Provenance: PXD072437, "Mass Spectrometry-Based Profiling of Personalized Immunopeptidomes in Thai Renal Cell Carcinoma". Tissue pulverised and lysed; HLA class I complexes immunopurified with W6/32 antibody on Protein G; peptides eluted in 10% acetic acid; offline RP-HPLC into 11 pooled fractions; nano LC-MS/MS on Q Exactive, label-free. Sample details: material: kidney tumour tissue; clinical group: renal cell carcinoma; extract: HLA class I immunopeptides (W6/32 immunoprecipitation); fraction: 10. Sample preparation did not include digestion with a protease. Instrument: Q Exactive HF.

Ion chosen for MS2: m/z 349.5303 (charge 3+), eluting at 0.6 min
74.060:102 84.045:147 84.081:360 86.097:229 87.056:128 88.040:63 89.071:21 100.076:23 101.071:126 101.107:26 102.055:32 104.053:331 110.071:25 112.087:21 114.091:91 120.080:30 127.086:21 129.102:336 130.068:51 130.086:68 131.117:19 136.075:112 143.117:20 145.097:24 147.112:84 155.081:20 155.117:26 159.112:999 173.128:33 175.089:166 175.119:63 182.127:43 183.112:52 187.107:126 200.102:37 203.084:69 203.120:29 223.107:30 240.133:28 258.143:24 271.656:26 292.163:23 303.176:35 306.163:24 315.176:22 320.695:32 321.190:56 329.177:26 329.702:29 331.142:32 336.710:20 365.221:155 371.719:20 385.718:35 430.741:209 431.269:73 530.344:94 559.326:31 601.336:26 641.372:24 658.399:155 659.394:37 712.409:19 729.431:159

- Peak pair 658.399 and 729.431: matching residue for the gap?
  A residue mass of 71.037, that of alanine (A), matches the observed gap of 71.032.

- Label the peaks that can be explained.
  147.11 [y1 +K], 74.06 [y1²⁺], 431.27 [y3 +RQ], 530.34 [y4 +V], 658.40 [y5 +Q], 329.70 [y5²⁺], 729.43 [y6 +A], 365.22 [y6²⁺], 430.74 [y7²⁺ +M], 187.11 [b2 +SV], 129.10 [y1-H2O], 130.09 [y1-NH3], 258.14 [y2-NH3], 641.37 [y5-NH3], 321.19 [y5-NH3²⁺], 712.41 [y6-NH3], 159.11 [a2], 175.09 [int MA-CO], 200.10 [int AQ], 203.08 [int MA], 331.14 [int MAQ], 84.05 [imm Q-NH3], 84.08 [imm K-NH3], 101.07 [imm Q], 101.11 [imm K], 104.05 [imm M], 112.09 [imm R-NH3]

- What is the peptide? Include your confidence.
  SVMAQVRQK
How sure: 99%